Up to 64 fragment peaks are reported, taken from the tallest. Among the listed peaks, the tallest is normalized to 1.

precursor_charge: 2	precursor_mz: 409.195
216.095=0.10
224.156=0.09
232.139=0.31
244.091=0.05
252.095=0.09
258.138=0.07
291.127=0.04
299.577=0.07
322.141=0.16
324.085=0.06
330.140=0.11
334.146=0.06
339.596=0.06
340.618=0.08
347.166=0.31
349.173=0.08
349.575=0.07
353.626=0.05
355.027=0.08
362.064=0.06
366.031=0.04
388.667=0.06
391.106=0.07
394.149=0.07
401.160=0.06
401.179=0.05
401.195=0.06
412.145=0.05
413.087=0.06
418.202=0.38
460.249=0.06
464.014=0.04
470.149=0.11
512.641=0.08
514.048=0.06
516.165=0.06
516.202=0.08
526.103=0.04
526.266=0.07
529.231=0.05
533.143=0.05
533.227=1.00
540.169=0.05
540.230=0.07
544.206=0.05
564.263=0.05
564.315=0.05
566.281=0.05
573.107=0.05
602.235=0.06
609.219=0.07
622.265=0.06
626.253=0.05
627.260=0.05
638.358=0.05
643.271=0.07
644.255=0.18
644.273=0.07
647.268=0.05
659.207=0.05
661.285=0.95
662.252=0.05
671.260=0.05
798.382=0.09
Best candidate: GVQDADGR [secure]
Modified residues: none | Monoisotopic mass: 816.3726 Da | Intensity explained: 53% | Source protein: Arginine N-succinyltransferase, beta chain (CCNA_00617, A0A0H3C7E0) | Taxon: Caulobacter vibrioides | Order not shown by the fragments: G1-V2, G7-R8
Peak assignments: 216.095: int(QD-28) | 232.139: y2 | 244.091: int(QD) | 322.141: y6-18^2+ | 330.140: y3-17 | 347.166: y3 | 401.179: y4-17 | 418.202: y4 | 516.202: y5-17 | 533.227: y5 | 644.255: y6-17 | 661.285: y6

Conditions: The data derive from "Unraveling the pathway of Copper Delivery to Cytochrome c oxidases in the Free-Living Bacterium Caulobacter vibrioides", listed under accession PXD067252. Taxon: Caulobacter vibrioides NA1000. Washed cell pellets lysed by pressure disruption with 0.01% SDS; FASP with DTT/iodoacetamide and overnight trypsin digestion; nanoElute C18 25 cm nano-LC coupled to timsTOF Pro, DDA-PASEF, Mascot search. Experimental condition: strain: NA1000; material: whole cells. Digestion was done with trypsin. Instrument used: timsTOF Pro.